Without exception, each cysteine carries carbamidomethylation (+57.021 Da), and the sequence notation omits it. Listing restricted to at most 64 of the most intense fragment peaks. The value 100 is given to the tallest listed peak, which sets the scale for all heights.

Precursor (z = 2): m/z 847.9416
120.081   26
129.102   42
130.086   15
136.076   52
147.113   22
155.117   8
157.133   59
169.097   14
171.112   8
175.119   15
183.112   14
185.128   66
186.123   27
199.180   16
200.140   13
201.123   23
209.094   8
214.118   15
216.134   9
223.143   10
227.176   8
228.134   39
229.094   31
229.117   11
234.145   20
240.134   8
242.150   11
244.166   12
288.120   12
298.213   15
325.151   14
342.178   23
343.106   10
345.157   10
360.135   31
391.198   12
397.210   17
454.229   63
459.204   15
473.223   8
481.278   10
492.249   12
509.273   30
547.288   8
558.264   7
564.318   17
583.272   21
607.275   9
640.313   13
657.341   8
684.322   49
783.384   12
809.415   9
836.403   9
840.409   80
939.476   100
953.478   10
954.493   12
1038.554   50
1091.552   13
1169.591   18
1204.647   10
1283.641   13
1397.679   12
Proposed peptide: ALINNMVVGVTEGYSK
Chance of being right: 0.99
Modifications: none | Calculated monoisotopic mass: 1693.8709 Da | Mass error: -1.3 ppm | Cleavages seen: 14 of 15 | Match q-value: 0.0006 | Order not shown by the fragments: A1-L2
Peak identities:
  147.113 y1
  234.145 y2
  397.210 y3
  454.229 y4
  583.272 y5
  684.322 y6
  783.384 y7
  840.409 y8
  939.476 y9
  1038.554 y10
  1169.591 y11
  1283.641 y12
  1397.679 y13
  185.128 b2
  298.213 b3
  657.341 b6
  129.102 y1-H2O
  130.086 y1-NH3
  216.134 y2-H2O
  509.273 b5-NH3
  640.313 b6-NH3
  157.133 a2
  183.112 int. VT-H2O
  199.180 int. LI-CO
  200.140 int. IN-CO
  201.123 int. VT
  227.176 int. LI
  228.134 int. IN
  229.094 int. NN
  288.120 int. TEG
  342.178 int. INN
  345.157 int. NMV
  360.135 int. NNM
  459.204 int. NNMV
  136.076 Y immonium

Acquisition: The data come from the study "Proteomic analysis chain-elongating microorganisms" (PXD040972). Sample conditions: organism: Clostridium kluyveri-dominated enrichment culture; material: cell pellet; medium: mineral medium. The peptides come from proteins digested with trypsin. Acquisition details: instrument Q Exactive, fragmentation HCD.